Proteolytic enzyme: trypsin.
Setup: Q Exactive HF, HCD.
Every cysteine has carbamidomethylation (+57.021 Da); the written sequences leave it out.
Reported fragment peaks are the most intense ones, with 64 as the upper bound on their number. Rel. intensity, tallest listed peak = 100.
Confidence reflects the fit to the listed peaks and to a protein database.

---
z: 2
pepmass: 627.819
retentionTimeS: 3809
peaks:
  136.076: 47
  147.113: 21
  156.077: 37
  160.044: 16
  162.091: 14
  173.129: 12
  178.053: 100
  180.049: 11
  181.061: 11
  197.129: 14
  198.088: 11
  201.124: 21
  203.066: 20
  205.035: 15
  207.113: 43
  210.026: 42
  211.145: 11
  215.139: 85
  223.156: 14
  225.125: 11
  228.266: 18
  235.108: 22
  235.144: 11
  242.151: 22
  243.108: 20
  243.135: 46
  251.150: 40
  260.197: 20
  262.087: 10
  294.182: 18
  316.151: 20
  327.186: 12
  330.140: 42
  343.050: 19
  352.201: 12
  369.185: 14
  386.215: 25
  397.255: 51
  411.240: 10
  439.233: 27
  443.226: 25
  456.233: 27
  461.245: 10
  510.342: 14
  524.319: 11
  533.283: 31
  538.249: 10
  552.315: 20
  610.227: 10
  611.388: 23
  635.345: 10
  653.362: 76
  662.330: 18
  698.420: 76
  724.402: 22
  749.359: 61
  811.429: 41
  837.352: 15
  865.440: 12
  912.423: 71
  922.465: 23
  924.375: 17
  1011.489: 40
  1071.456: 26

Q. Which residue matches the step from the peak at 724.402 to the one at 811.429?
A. The gap equals 87.027 and corresponds to serine (S), which has a residue mass of 87.032.

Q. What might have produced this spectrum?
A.
1) SDIQSAPLLSSH	99%

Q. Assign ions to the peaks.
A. 156.077 = y1, 203.066 = b2, 243.108 = y2, 316.151 = b3, 327.186 = y6^2+, 330.140 = y3, 443.226 = y4, 461.245 = y9-H2O^2+, 635.345 = y6-H2O, 653.362 = y6, 724.402 = y7, 811.429 = y8, 922.465 = y9-NH3

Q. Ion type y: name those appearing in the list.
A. y1, y2, y3, y4, y6, y7 and y8.